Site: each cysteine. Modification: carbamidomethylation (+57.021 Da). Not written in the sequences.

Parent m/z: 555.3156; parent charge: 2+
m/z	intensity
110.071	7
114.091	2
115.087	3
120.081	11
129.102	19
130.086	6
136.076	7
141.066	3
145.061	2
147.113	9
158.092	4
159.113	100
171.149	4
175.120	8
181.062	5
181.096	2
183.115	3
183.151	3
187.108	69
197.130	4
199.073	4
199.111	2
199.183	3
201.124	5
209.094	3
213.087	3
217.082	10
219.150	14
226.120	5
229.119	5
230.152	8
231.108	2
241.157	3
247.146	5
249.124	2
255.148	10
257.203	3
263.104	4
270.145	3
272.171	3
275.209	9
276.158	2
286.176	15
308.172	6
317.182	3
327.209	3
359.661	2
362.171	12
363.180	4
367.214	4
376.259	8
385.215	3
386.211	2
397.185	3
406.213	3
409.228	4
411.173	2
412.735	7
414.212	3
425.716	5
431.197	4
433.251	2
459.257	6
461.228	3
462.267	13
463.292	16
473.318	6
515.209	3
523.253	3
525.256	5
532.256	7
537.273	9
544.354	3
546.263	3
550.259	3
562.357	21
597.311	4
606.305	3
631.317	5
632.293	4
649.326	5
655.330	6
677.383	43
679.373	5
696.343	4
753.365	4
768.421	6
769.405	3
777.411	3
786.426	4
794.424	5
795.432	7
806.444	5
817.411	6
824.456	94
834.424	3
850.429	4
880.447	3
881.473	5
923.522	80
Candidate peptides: {"SVVFDVSTKK": "high, 99%"}
Modifications: none | Intensity explained: 66% | Bond coverage: 8 of 9 | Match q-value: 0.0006
Peak assignments: imm(F) (120.081); y1-H2O (129.102); y1-NH3 (130.086); y1 (147.113); a2 (159.113); b2 (187.108); VF-CO internal (219.150); TK internal (230.152); VF internal (247.146); FD internal (263.104); y2 (275.209); b3 (286.176); STK internal (317.182); VFD internal (362.171); y3 (376.259); y7²⁺ (412.735); b4 (433.251); y8²⁺ (462.267); y4 (463.292); y5-H2O (544.354); y5 (562.357); y6 (677.383); y7-H2O (806.444); b8-H2O (817.411); y7 (824.456); y8 (923.522)

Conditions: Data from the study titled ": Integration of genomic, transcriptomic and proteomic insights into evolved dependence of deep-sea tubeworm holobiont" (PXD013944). Sample conditions: organism: Paraescarpia echinospica with endosymbiont; material: trophosome; setting: deep-sea cold seep. Proteolysis: trypsin. MS used: LTQ Orbitrap.